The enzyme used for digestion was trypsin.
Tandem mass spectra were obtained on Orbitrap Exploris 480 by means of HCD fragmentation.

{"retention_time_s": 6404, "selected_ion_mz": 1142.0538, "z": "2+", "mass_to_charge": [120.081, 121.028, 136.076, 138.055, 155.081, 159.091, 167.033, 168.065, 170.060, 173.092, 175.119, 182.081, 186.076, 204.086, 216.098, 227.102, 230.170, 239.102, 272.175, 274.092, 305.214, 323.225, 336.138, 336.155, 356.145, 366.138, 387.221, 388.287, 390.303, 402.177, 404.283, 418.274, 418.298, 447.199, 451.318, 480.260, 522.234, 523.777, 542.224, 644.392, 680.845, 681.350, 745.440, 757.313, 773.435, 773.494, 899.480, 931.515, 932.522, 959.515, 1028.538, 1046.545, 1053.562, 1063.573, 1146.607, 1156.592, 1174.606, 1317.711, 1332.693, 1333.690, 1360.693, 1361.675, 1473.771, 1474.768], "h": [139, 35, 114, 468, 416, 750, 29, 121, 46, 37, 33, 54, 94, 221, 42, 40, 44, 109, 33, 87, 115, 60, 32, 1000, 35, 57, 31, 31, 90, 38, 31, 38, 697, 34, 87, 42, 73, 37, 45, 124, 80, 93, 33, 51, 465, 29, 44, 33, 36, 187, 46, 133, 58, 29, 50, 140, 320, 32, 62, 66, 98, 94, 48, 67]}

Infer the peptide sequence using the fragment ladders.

From precursor m/z 1142.0538 and charge 2+, the neutral mass comes to 2282.093 Da.

y ladder, read from the C-terminal end, beginning with water plus a proton (19.018):
y1 182.081: +163.063 = Y
y2 239.102: +57.021 = G
y3 336.155: +97.053 = P
y4 522.234: +186.079 = W
Delta (MH+ - last y): 1760.87 = a stretch of undetermined residues

Reading from the N-terminal end, the b series starts at a proton (1.007):
b1 418.298: +417.291 = L/I with the terminal +304.21
b3 644.392: +226.094 = a gap that could be E + P
b4 773.435: +129.043 = E
b5 959.515: +186.080 = W
b6 1046.545: +87.030 = S
b7 1174.606: +128.061 = Q
b8 1360.693: +186.087 = W
b9 1473.771: +113.078 = L/I

b 1473.771 plus y 522.234 differs from the neutral mass plus two protons by 288.10 = a gap that could be C(+57.02) + Q

These singly charged ions give only part of the sequence: [TMTpro]-L(226.094 Da)EWSQWL(288.10 Da)WPGY. L = Leu or Ile.

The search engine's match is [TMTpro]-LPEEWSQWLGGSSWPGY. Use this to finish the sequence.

- PE: calculated 226.095, observed 226.094
- GGSS: calculated 288.107, observed 288.10
Peptide mass: 2282.097 Da (calculated).

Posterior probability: 99%
Fragment annotation:
182.081: y1+
239.102: y2+
336.155: y3+
522.234: y4+
418.298: b1+
644.392: b3+
773.435: b4+
959.515: b5+
1046.545: b6+
1174.606: b7+
1360.693: b8+
1473.771: b9+
1028.538: b6-H2O+
1156.592: b7-H2O+
390.303: a1+
745.440: a4+
931.515: a5+
1146.607: a7+
1332.693: a8+
155.081: int(PG)
216.098: int(SQ)
227.102: int(PE)
356.145: int(PEE)
402.177: int(WSQ)
542.224: int(PEEW)
757.313: int(PEEWSQ)
136.076: Imm-Y
159.091: Imm-W
305.214: intact tag
932.522: a5+ 13C
1333.690: a8+ 13C
1474.768: b9+ 13C